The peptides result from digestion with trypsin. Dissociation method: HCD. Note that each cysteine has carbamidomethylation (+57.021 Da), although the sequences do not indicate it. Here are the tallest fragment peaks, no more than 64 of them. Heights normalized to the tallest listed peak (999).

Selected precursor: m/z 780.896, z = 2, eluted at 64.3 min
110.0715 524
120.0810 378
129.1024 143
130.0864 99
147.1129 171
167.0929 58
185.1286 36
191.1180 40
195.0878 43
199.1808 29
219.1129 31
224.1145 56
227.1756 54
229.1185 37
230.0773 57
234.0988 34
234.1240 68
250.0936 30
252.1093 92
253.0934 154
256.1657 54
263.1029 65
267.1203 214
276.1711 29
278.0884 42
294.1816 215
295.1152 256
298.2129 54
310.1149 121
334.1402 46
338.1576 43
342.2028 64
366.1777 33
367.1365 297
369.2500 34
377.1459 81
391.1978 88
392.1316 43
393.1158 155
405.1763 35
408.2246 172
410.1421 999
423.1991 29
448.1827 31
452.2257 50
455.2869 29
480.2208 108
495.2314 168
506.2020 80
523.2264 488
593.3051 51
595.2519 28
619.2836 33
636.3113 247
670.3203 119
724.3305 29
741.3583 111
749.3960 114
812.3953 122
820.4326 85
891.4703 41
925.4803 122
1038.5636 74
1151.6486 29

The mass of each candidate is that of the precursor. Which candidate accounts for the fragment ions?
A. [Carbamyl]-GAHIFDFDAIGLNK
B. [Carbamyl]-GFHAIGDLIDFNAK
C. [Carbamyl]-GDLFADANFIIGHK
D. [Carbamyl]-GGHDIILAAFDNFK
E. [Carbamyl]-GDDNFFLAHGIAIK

D; [Carbamyl]-GGHDIILAAFDNFK. Per candidate, the matched b and y ions number 1 for A, 1 for B, 1 for C, 16 for D and 1 for E.

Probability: 0.99
Annotation: 410.1421 [b4], 110.0715 [imm H], 523.2264 [b5], 120.0810 [imm F], 295.1152 [b3], 636.3113 [b6], 294.1816 [y2], 267.1203 [a3], 408.2246 [y3], 147.1129 [y1], 495.2314 [a5], 253.0934 [int. HD], 129.1024 [y1-18], 812.3953 [y7], 925.4803 [y8], 310.1149 [int. GHD], 670.3203 [y5], 749.3960 [b7], 741.3583 [y6], 130.0864 [y1-17], 391.1978 [y3-17], 820.4326 [b8], 377.1459 [int. FDN], 1038.5636 [y9], 263.1029 [int. FD], 342.2028 [int. DII], 167.0929 [int. GH-28], 230.0773 [int. DN], 298.2129 [int. ILA], 227.1756 [int. II], 256.1657 [int. LAA], 334.1402 [int. AFD], 392.1316 [b4-18], 195.0878 [int. GH], 891.4703 [b9], 191.1180 [int. AF-28], 229.1185 [int. DI], 185.1286 [int. LA], 405.1763 [int. AAFD], 369.2500 [int. ILAA], 366.1777 [int. HDI], 448.1827 [int. AFDN], 219.1129 [int. AF], 724.3305 [y6-17], 423.1991 [int. GHDI], 199.1808 [int. II-28], 1151.6486 [y10], 276.1711 [y2-18], 455.2869 [int. DIIL]